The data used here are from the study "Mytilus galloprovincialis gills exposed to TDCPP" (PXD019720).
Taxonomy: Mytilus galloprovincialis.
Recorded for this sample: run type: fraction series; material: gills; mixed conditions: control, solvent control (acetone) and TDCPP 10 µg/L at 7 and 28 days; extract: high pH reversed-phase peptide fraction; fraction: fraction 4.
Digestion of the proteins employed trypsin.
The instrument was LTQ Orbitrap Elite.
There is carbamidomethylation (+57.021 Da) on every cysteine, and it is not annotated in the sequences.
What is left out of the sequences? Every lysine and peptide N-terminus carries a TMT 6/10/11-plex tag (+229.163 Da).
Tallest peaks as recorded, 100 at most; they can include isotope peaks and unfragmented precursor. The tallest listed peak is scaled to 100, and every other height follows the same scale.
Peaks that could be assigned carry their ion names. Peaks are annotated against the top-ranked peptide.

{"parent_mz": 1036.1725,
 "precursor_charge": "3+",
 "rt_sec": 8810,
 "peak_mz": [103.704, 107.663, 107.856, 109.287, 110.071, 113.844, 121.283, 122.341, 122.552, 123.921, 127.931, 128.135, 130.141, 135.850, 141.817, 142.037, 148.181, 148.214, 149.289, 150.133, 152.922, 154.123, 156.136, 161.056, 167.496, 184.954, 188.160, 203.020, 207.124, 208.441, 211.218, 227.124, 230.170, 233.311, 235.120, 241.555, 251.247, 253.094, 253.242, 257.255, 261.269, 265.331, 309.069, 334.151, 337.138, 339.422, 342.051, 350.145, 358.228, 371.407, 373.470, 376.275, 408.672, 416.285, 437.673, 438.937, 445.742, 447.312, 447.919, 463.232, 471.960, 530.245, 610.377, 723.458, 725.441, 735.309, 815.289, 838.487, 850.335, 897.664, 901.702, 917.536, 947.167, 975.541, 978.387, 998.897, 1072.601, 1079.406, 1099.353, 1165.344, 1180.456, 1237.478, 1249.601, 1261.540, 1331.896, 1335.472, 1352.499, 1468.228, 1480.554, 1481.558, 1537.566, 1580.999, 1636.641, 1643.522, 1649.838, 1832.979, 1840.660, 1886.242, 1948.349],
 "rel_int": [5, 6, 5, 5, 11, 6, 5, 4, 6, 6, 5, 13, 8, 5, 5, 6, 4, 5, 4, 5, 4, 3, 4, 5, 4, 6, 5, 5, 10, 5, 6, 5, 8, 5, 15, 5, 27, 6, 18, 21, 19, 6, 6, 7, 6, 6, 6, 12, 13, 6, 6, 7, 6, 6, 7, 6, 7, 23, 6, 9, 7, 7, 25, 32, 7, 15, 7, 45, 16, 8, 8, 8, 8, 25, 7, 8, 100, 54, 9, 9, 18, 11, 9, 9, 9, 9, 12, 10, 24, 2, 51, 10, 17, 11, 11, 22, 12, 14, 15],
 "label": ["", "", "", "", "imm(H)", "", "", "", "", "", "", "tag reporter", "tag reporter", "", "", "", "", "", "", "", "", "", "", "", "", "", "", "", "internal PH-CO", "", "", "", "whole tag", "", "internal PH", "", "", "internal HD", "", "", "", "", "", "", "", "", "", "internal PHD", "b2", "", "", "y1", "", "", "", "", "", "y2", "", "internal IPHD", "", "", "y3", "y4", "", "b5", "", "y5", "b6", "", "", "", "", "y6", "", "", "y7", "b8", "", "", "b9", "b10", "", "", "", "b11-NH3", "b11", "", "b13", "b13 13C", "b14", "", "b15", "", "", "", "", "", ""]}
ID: GACGCDNDTGDGAGVITAIPHDLYAK, 0.99
Mods: only the fixed ones
Matched intensity: 52%
Backbone bonds with an ion: 17 of 25
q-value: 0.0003
From protein: glutamate synthase (ferredoxin) (MGAL_10B086331, A0A8B6E3G0)
Protein's organism: Mytilus galloprovincialis
Precursor neutral mass: 3105.496 Da
Residues whose order the peaks leave open: G1-A2, C3-C5, N7-D8, G12-A13, I16-I19